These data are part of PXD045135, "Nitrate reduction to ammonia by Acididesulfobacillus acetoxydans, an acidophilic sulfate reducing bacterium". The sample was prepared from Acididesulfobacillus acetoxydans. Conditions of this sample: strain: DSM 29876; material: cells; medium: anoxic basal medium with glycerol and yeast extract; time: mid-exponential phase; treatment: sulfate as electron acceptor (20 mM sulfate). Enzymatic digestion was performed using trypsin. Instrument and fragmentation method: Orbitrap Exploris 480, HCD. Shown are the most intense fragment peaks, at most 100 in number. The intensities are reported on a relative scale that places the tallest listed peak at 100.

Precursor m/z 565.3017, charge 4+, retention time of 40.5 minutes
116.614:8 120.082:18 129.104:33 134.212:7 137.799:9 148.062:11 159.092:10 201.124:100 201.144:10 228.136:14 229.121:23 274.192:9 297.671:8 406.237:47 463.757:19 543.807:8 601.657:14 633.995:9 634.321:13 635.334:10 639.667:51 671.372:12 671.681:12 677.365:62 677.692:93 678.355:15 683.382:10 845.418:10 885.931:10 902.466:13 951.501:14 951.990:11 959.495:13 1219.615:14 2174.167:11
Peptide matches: {"DLLNLLERSYDDKRGHWK": "fairly confident"}
Modifications: none | Molecular formula: C100H156N30O30 | Calculated mass: 2257.1604 Da | Bonds covered: 6 of 17 | From protein: Sulfite reductase (NADPH) (DEACI_0668, A0A8S0W6P1) | Residues: 36-53 | Species: Acididesulfobacillus acetoxydans | Observed mass: 2257.178 Da | Order not shown by the fragments: D1-L2, L5-D11, R14-K18
Ion assignments:
201.124,a2+
677.365,y16+++
639.667,y15+++
406.237,y6++
129.104,y1-H2O+
229.121,b2+
463.757,y7++
601.657,y14+++
228.136,int LN
683.382,y5+
159.092,Imm-W